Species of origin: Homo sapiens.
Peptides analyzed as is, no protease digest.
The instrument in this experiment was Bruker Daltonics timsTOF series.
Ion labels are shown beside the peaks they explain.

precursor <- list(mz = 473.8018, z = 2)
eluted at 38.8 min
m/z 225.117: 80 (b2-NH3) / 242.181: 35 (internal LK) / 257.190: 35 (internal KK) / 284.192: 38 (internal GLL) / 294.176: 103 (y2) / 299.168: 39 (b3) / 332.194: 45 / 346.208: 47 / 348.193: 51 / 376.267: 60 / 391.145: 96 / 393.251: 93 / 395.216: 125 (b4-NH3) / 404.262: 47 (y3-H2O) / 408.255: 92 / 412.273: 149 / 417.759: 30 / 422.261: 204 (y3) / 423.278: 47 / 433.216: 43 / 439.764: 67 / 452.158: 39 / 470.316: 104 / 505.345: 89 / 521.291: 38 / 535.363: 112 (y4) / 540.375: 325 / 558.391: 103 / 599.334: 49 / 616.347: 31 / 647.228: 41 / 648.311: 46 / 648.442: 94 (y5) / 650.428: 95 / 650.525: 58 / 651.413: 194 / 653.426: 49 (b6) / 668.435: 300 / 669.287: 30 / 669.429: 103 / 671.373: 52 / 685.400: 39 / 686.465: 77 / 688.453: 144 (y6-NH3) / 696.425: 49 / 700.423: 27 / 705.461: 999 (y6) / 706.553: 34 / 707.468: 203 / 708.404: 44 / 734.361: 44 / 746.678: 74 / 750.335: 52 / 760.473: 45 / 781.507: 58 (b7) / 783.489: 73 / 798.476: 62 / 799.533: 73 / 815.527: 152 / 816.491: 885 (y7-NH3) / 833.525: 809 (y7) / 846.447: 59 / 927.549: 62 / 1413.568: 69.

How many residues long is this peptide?
The peptide is 8 residues long.

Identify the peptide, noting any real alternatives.
IQGLLKKF (prob. 99%)